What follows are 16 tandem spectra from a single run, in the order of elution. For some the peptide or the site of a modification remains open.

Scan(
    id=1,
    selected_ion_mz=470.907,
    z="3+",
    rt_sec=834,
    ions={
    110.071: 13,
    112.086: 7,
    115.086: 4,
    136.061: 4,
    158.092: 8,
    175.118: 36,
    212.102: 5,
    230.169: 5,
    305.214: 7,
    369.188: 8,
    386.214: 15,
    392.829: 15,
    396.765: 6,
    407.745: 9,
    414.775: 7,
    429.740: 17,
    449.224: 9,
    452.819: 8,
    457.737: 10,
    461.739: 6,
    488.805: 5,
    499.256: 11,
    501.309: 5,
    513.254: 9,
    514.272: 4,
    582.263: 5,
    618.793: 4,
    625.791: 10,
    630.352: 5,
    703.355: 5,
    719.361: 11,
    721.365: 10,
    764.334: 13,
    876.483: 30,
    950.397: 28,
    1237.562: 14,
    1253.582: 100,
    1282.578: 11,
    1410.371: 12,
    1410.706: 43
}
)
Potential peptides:
1) [+304.2071]-RGESM[+31.9898]QPNR (confidence 90%)
Monoisotopic mass: 1409.7006 Da | Explained intensity: 37% | From protein: Eukaryotic translation initiation factor 3 subunit G (Eif3g, Q9Z1D1) | Organism: Mus musculus | Residues the ladder does not order: G2-E3, S4-M5, P7-N8
Interpreted peaks: 175.118 y1 +R | 386.214 y3 +PN | 514.272 y4 +Q | 764.334 y6 +SM[+31.9898] | 950.397 y8 +GE | 449.224 b5 2+ | 513.254 b6 2+ +Q | 158.092 y1-NH3 | 369.188 y3-NH3 | 501.309 b2-NH3 | 630.352 b3-NH3 | 1410.706 p | 112.086 R-NH3 immonium | 305.214 whole tag

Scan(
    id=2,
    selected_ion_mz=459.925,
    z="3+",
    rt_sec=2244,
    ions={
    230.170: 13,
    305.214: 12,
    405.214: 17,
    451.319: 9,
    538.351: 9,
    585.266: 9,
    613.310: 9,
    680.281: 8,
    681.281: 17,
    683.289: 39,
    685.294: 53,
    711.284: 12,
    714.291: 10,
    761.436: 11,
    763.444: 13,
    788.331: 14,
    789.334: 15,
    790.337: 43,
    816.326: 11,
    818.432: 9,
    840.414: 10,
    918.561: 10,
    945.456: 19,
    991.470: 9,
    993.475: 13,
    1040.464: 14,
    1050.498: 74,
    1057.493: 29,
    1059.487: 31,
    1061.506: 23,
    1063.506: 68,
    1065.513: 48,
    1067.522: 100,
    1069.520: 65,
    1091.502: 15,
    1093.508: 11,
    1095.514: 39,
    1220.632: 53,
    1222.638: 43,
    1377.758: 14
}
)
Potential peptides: no peptide assigned

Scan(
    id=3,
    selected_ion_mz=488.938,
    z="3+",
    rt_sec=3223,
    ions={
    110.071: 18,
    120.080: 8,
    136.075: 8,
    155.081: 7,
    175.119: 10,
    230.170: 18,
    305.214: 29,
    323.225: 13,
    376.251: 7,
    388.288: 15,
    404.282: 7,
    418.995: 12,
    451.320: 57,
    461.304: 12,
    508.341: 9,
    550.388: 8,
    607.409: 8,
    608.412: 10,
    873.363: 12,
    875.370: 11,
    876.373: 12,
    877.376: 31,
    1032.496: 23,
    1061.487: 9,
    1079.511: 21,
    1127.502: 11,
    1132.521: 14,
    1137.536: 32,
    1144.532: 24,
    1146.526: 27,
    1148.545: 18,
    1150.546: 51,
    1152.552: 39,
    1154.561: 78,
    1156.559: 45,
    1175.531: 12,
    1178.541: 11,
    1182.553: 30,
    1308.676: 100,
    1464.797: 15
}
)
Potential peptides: unidentified

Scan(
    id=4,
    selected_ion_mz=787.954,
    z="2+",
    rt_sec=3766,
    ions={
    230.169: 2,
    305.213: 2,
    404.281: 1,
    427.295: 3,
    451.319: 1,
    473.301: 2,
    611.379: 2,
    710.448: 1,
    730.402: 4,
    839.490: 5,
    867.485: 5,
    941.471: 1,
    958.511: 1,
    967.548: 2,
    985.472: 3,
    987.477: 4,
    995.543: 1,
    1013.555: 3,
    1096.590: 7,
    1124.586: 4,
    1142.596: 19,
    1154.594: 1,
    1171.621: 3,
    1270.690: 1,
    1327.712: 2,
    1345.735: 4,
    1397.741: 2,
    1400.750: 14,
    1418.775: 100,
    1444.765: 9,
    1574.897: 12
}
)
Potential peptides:
1) [+304.2071]-VNVVEQEK[+304.2071] with a sodium ion in place of a proton (+21.982 Da); the site is not settled (confidence 40%)
Interpreted peaks: 451.319 y1 +K[+304.2071] | 730.402 y3 +QE[+21.9819] | 958.511 y5 +VE | 1171.621 y7 +NV | 404.281 b1 +[+304.2071]-V | 1124.586 b7 | 1154.594 y7-NH3 | 1096.590 a7 | 1574.897 p | 305.213 whole tag

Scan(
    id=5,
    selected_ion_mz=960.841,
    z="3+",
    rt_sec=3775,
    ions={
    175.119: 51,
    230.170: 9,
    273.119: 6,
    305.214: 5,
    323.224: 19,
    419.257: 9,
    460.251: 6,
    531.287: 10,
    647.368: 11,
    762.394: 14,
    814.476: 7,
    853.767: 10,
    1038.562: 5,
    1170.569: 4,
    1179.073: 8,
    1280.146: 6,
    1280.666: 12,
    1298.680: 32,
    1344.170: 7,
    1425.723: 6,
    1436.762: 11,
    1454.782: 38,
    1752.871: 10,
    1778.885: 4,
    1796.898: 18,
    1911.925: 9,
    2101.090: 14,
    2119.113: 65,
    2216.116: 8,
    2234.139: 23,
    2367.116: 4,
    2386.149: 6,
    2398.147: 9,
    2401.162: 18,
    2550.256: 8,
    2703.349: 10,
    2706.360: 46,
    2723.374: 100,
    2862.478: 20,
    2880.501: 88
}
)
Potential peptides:
1) [+304.2071]-VTQSYARSTAVMSMVGYIIGLGDR selected as M+1 (confidence 60%)
Interpreted peaks: 175.119 y1 +R | 460.251 y4 +LGD | 1280.666 y12 | 1298.680 b9 | 273.119 y2-NH3 | 1752.871 y17-NH3 | 1179.073 y22-H2O 2+ | 1344.170 b23-H2O 2+ | 305.214 whole tag

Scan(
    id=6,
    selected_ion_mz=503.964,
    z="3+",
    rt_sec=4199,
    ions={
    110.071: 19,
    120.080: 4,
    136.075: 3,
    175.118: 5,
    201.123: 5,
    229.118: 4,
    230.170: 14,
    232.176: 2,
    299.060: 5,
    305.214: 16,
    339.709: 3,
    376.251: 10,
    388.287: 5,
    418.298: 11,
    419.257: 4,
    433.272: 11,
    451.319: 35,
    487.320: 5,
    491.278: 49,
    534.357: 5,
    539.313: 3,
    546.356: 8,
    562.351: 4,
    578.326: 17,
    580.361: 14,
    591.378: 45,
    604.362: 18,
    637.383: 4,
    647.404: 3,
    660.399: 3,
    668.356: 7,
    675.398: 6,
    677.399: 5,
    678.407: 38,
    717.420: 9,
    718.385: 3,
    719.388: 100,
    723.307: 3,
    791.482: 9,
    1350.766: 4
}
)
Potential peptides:
1) [+304.2071]-ADLDISGT[-18.0106]K[+304.2071] (confidence 90%)
Monoisotopic mass: 1508.8696 Da | Explained intensity: 64% | From protein: AHNAK nucleoprotein (Ahnak, E9Q616) | Organism: Mus musculus | Residues the ladder does not order: none
Interpreted peaks: 451.319 y1 +K[+304.2071] | 534.357 y2 +T[-18.0106] | 591.378 y3 +G | 678.407 y4 +S | 339.709 y4 2+ | 376.251 b1 +[+304.2071]-A | 491.278 b2 +D | 604.362 b3 +L | 719.388 b4 +D | 660.399 y4-H2O | 201.123 internal-IS | 229.118 internal-DL | 305.214 whole tag

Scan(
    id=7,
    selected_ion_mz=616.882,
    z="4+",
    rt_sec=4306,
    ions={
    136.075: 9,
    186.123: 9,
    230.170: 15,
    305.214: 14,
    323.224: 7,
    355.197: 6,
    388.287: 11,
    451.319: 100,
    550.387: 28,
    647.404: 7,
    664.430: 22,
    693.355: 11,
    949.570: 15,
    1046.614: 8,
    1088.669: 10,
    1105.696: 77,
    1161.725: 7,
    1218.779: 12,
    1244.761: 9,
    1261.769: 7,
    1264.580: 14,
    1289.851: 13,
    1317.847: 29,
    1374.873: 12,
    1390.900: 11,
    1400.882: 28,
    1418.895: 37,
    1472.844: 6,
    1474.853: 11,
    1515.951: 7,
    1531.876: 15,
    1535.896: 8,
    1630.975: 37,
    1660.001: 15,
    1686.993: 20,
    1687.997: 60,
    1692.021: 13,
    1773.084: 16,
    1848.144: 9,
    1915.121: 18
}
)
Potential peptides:
1) [+304.2071]-RK[+304.2071]PDIVTPN[+0.9840]GLNVK[+304.2071] (confidence 95%)
Monoisotopic mass: 2463.4995 Da | Explained intensity: 73% | From protein: Glycogen [starch] synthase, muscle (Gys1, Q9Z1E4) | Organism: Mus musculus | Residues the ladder does not order: R1-P3
Interpreted peaks: 451.319 y1 +K[+304.2071] | 550.387 y2 +V | 664.430 y3 +N | 949.570 y6 +N[+0.9840]GL | 1046.614 y7 +P | 1474.853 y11 | 1105.696 b4 | 1218.779 b5 +I | 1317.847 b6 +V | 1418.895 b7 +T | 1515.951 b8 +P | 1630.975 b9 +N[+0.9840] | 1687.997 b10 +G | 1915.121 b12 +LN | 647.404 y3-NH3 | 1088.669 b4-NH3 | 1400.882 b7-H2O | 1289.851 a6 | 1390.900 a7 | 1660.001 a10 | 305.214 whole tag

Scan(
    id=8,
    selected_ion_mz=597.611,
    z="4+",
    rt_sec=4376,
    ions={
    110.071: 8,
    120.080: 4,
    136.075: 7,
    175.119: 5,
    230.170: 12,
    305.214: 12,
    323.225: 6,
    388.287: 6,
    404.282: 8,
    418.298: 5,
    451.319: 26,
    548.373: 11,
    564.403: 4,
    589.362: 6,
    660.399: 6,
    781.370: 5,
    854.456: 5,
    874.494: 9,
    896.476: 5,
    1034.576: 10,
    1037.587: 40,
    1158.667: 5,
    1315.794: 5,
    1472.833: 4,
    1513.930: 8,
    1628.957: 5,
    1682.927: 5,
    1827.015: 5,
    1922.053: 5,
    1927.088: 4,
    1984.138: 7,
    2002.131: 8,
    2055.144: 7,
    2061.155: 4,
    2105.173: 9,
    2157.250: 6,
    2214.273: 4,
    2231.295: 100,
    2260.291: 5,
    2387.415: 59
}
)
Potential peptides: unknown

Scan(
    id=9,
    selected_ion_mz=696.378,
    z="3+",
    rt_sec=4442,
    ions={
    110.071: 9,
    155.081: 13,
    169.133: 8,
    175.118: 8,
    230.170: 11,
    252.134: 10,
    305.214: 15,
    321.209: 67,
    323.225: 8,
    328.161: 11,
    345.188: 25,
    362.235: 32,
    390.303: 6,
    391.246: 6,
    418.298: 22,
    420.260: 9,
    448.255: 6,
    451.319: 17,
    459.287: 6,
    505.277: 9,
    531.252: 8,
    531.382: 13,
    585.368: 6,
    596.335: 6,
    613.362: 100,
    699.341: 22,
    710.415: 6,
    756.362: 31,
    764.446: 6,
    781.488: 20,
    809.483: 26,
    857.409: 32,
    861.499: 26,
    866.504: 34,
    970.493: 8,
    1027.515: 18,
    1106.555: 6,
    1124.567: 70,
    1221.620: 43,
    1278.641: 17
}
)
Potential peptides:
1) [+304.2071]-GPPGPVGPPGLTGPAGEP[+15.9949]GR (confidence 75%)
Interpreted peaks: 175.118 y1 +R | 345.188 y3 +P[+15.9949]G | 531.252 y5 +GE | 699.341 y7 +PA | 756.362 y8 +G | 857.409 y9 +T | 970.493 y10 +L | 1027.515 y11 +G | 1124.567 y12 +P | 1221.620 y13 +P | 1278.641 y14 +G | 362.235 b1 +[+304.2071]-G | 459.287 b2 +P | 613.362 b4 +PG | 710.415 b5 +P | 809.483 b6 +V | 866.504 b7 +G | 328.161 y3-NH3 | 1106.555 y12-H2O | 585.368 a4 | 781.488 a6 | 155.081 internal-PG | 252.134 internal-PPG | 448.255 internal-PPGPV | 505.277 internal-PPGPVG | 305.214 whole tag

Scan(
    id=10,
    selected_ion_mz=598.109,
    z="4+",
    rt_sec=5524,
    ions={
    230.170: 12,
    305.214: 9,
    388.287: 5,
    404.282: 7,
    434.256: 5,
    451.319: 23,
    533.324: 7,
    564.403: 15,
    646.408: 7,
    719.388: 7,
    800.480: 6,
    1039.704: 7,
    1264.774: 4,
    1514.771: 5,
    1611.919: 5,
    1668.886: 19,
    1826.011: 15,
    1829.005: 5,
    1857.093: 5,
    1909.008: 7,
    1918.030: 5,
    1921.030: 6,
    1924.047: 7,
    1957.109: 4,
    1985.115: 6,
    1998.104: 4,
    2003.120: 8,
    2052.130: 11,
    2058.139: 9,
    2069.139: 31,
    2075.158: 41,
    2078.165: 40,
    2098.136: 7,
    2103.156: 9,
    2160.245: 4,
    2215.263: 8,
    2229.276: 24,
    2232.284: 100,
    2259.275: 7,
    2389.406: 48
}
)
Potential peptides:
1) [+304.2071]-VEGEIK[+304.2071]VPEVDIK[+304.2071] + a sodium ion in place of a proton (+21.982 Da) (site open) (confidence 90%)
From protein: AHNAK nucleoprotein (Ahnak, E9Q616) | Organism: Mus musculus
Interpreted peaks: 451.319 y1 +K[+304.2071] | 564.403 y2 +I | 1857.093 y11 | 404.282 b1 +[+304.2071]-V | 533.324 b2 +E | 719.388 b4 +GE | 1264.774 b6 +IK[+304.2071] | 1611.919 b9 +VPE[+21.9819] | 1826.011 b11 +VD | 2389.406 p | 305.214 whole tag

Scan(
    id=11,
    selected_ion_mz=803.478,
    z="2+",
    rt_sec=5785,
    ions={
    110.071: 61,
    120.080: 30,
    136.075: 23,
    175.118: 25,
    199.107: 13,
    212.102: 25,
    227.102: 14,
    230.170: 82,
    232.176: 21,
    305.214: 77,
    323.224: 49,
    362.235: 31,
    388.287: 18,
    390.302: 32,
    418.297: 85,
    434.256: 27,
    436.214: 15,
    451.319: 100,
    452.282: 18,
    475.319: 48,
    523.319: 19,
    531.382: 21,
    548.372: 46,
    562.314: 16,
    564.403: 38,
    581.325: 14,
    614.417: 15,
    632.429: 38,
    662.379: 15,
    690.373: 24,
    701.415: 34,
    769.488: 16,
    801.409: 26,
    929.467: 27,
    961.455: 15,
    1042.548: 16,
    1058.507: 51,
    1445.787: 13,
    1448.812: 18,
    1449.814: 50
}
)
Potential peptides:
1) [+304.2071]-FAYN[+0.9840]QLIK[+304.2071] (confidence 95%)
Monoisotopic mass: 1604.9423 Da | Explained intensity: 29% | From protein: Collagen alpha-2(VI) chain (Col6a2, Q02788) | Organism: Mus musculus | Residues the ladder does not order: Y3-N4
Interpreted peaks: 451.319 y1 +K[+304.2071] | 564.403 y2 +I | 452.282 b1 +[+304.2071]-F | 523.319 b2 +A | 801.409 b4 +YN[+0.9840] | 929.467 b5 +Q | 1042.548 b6 +L | 120.080 F immonium | 136.075 Y immonium | 305.214 whole tag

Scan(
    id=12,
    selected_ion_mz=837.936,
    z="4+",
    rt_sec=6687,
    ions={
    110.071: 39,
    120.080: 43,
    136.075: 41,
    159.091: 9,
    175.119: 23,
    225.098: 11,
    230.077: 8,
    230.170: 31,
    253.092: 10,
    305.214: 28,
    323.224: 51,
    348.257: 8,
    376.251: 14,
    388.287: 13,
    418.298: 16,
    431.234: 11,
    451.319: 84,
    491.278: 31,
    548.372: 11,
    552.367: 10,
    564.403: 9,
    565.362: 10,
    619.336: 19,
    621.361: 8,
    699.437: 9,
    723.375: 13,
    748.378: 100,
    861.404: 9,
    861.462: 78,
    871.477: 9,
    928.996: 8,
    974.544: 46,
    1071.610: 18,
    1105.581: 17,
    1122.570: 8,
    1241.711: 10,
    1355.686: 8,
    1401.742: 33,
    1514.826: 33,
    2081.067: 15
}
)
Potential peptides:
1) [+304.2071]-AGADIELGC[+57.0215]STPLMEAAQ[+0.9840]EGHLELVK[+304.2071] (confidence 45%)
2) [+304.2071]-AGADIELGC[+57.0215]STPLMEAAQEGHLELVK[+304.2071] selected as M+1 (confidence 10%)
Interpreted peaks (best match): 451.319 y1 +K[+304.2071] | 376.251 b1 +[+304.2071]-A | 619.336 b4 +GAD | 861.462 b6 +IE | 974.544 b7 +L | 348.257 a1 | 110.071 H immonium | 305.214 whole tag

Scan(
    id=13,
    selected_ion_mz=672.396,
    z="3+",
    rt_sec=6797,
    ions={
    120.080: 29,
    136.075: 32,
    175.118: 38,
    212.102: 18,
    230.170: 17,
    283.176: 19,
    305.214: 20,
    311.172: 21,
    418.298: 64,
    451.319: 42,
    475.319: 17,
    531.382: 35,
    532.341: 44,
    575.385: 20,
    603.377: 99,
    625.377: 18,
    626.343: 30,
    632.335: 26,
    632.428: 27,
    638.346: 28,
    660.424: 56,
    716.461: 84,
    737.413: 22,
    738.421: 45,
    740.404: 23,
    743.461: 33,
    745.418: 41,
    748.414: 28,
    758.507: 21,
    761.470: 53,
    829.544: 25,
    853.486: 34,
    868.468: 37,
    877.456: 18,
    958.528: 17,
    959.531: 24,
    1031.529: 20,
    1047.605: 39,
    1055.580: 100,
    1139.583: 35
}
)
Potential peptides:
1) [+304.2071]-LNALLEPGGVLTINER selected as M+2 (confidence 99%)
Monoisotopic mass: 2012.1591 Da | Explained intensity: 46% | From protein: Midasin (Mdn1, A2ANY6) | Organism: Mus musculus | Residues the ladder does not order: G8-V10, T12-E15
Interpreted peaks: 175.118 y1 +R | 632.335 y5 | 745.418 y6 +L | 958.528 y9 +GGV | 1055.580 y10 +P | 418.298 b1 +[+304.2071]-L | 532.341 b2 +N | 603.377 b3 +A | 716.461 b4 +L | 829.544 b5 +L | 575.385 a3 | 212.102 internal-PGG | 311.172 internal-PGGV | 305.214 whole tag | 959.531 y9 iso1

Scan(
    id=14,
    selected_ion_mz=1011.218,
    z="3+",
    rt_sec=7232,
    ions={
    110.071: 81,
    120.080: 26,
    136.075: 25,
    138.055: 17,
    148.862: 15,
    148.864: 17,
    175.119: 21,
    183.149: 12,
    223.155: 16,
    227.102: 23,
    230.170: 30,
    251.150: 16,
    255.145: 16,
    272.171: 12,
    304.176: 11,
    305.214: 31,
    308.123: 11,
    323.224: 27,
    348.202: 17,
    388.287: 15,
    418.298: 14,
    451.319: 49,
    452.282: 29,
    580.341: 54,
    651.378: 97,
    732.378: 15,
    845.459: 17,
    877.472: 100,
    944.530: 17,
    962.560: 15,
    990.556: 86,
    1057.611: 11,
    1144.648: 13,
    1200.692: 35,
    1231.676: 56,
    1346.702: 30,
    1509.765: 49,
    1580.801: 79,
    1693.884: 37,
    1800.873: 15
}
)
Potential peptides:
1) [+304.2071]-FQAPEIPLHLAYDSSLVIFQGQPR selected as M+1 (confidence 99%)
Monoisotopic mass: 3029.6299 Da | Explained intensity: 82% | From protein: Endoglin (Eng, Q63961) | Organism: Mus musculus | Residues the ladder does not order: P4-E5, P7-L8, F19-Q22
Interpreted peaks: 175.119 y1 +R | 272.171 y2 +P | 732.378 y6 | 845.459 y7 +I | 944.530 y8 +V | 1057.611 y9 +L | 1144.648 y10 +S | 1231.676 y11 +S | 1346.702 y12 +D | 1509.765 y13 +Y | 1580.801 y14 +A | 1693.884 y15 +L | 452.282 b1 +[+304.2071]-F | 580.341 b2 +Q | 651.378 b3 +A | 877.472 b5 +PE | 990.556 b6 +I | 1200.692 b8 +PL | 255.145 y2-NH3 | 962.560 a6 | 223.155 internal-LH-CO | 227.102 internal-PE | 251.150 internal-LH | 348.202 internal-PLH | 110.071 H immonium | 120.080 F immonium | 136.075 Y immonium | 305.214 whole tag

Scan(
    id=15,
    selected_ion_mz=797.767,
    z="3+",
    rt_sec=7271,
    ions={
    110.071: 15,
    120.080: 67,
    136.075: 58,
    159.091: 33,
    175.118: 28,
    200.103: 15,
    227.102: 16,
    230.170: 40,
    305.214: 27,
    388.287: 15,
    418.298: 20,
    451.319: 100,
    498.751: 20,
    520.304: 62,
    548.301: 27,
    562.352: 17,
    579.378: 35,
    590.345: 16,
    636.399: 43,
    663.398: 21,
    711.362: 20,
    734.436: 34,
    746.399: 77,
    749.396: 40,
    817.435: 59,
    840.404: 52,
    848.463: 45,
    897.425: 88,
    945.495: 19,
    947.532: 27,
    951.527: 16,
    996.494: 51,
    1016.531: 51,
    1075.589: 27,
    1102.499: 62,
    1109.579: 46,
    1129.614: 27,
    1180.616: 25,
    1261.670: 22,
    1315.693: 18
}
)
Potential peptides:
1) [+304.2071]-TNPEAQALWQVVGSSVIMR selected as M+1 (confidence 99%)
Monoisotopic mass: 2389.2749 Da | Explained intensity: 38% | From protein: Galectin-3-binding protein (Lgals3bp, Q07797) | Organism: Mus musculus | Residues the ladder does not order: T1-N2, P3-E4, G13-M18
Interpreted peaks: 175.118 y1 +R | 749.396 y7 | 848.463 y8 +V | 947.532 y9 +V | 1075.589 y10 +Q | 1261.670 y11 +W | 520.304 b2 +[+304.2071]-TN | 746.399 b4 +PE | 817.435 b5 +A | 945.495 b6 +Q | 1016.531 b7 +A | 1129.614 b8 +L | 1315.693 b9 +W | 159.091 W immonium | 305.214 whole tag

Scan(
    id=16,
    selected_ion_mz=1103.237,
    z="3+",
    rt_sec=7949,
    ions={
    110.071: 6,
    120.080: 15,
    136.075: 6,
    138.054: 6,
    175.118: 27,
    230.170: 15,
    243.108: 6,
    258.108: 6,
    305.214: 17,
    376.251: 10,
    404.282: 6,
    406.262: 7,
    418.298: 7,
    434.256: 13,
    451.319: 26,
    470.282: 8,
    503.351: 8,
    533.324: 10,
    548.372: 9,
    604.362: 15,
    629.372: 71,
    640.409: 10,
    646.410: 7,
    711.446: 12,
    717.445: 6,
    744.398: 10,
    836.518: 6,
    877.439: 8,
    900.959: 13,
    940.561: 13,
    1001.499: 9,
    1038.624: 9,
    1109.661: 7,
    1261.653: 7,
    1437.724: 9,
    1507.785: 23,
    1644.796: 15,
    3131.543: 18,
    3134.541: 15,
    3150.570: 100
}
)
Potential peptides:
1) [+304.2071]-EVIFNSLLC[+57.0215]PSVDFVFLGAEDGGQVLR with a sodium ion in place of a proton (+21.982 Da); the site is not settled (confidence 40%)
Interpreted peaks: 175.118 y1 +R | 629.372 y6 | 744.398 y7 +D | 1001.499 y10 +GAE | 1261.653 y12 +FL | 1507.785 y14 +FV | 1644.796 y15 +D[+21.9819] | 1437.724 y26 2+ | 434.256 b1 +[+304.2071]-E | 533.324 b2 +V | 646.410 b3 +I | 406.262 a1 | 243.108 internal-GGQ | 258.108 internal-GAE | 120.080 F immonium | 305.214 whole tag

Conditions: The sample comes from Mus musculus. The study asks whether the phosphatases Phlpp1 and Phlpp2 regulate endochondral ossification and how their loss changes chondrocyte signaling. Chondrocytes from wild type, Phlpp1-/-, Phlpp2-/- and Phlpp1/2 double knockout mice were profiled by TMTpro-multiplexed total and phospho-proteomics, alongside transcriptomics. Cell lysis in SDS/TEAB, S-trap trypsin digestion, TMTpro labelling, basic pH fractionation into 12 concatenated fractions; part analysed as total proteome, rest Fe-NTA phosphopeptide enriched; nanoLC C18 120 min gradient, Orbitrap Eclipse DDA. Recorded for this sample: material: chondrocytes; extract: total protein (unenriched); fraction: 02. The sample was digested using trypsin.